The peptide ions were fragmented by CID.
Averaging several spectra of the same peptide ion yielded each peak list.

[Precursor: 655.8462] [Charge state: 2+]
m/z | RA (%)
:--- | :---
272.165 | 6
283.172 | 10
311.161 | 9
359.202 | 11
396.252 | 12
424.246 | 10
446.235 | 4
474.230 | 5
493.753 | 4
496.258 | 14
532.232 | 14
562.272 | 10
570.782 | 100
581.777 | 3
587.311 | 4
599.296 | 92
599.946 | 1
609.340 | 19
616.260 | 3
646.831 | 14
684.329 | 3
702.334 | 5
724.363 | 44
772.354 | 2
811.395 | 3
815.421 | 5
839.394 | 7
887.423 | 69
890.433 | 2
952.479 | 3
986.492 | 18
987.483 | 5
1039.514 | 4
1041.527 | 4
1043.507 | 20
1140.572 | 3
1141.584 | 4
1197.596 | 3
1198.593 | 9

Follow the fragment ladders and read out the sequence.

Charge 2+ and m/z 655.8462 put the neutral mass of the precursor at 1309.678 Da.

From the C-terminus, the y series, with water plus one proton (19.018) as its origin:
y2 272.165: +253.147 = a gap, perhaps P + R
y3 359.202: +87.037 = S
y4 496.258: +137.056 = H
y5 609.340: +113.082 = L/I
y6 724.363: +115.023 = D
y7 887.423: +163.060 = Y
y8 986.492: +99.069 = V
y9 1043.507: +57.015 = G
y10 1140.572: +97.065 = P
y11 1197.596: +57.024 = G
MH+ - last y ion: 113.09 = L/I

Series: b; read from: N-terminus; start: a proton (1.007):
b? 424.246: +423.239 = unidentified residues
b? 587.311: +163.065 = Y
b? 702.334: +115.023 = D
b? 815.421: +113.087 = L/I
b? 952.479: +137.058 = H
b? 1039.514: +87.035 = S
From the end of the b ladder to the whole peptide (MH+, less water): 253.16 = a gap, perhaps P + R

Reading, N- to C-terminus: LGPGVYDLHS[253.147 Da] (unresolved stretches are given as masses). Mass does not tell L from I, so L stands for either.

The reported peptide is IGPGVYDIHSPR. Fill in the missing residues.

PR accounts for the 253.147 gap (calc. 253.154).
Its calculated mass is 1309.678 Da, and the precursor gives 1309.678.

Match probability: 0.99
Annotated peaks: y10²⁺ at 570.782; y11²⁺ at 599.296; y7 at 887.423; y6 at 724.363; y9 at 1043.507; y5 at 609.340; y8 at 986.492; y4 at 496.258; internal-PGVYD at 532.232; precursor-H2O²⁺ at 646.831; a5 at 396.252; y3 at 359.202; b5 at 424.246; y10-NH3²⁺ at 562.272; y2 at 272.165; y8 13C at 987.483; b8 at 815.421; b7 at 702.334; b10 at 1039.514; y8²⁺ at 493.753; b6 at 587.311; y10 13C at 1141.584; y11 at 1197.596; y10 at 1140.572; b9 at 952.479; b7-H2O at 684.329